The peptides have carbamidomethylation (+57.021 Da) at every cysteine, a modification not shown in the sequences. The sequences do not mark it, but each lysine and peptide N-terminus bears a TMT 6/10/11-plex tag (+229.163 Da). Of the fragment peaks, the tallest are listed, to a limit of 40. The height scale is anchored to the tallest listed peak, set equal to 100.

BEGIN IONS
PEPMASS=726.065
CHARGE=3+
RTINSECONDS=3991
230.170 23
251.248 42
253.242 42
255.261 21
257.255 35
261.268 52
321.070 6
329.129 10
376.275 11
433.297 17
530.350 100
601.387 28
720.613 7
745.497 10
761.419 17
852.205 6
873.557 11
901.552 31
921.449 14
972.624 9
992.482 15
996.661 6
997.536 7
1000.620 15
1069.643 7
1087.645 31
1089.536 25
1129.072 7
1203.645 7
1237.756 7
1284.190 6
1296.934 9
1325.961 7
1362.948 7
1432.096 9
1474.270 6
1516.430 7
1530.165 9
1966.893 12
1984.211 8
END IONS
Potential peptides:
#1 KGEQVSPACCAPGK - near certain
Calculated mass: 2175.1749 Da
Peak annotations:
230.170	tag ion
321.070	int CC
329.129	int PAC
376.275	y1
433.297	y2
530.350	y3
601.387	y4
745.497	a3
761.419	y5
873.557	a4
901.552	b4
921.449	y6
972.624	a5
992.482	y7
1000.620	b5
1069.643	b6-H2O
1087.645	b6
1089.536	y8

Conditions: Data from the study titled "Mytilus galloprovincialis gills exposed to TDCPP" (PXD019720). Sample: Mytilus galloprovincialis. Experimental condition: run type: fraction series; material: gills; mixed conditions: control, solvent control (acetone) and TDCPP 10 µg/L at 7 and 28 days; extract: high pH reversed-phase peptide fraction; fraction: fraction 6. Protease used: trypsin. These spectra were measured on LTQ Orbitrap Elite.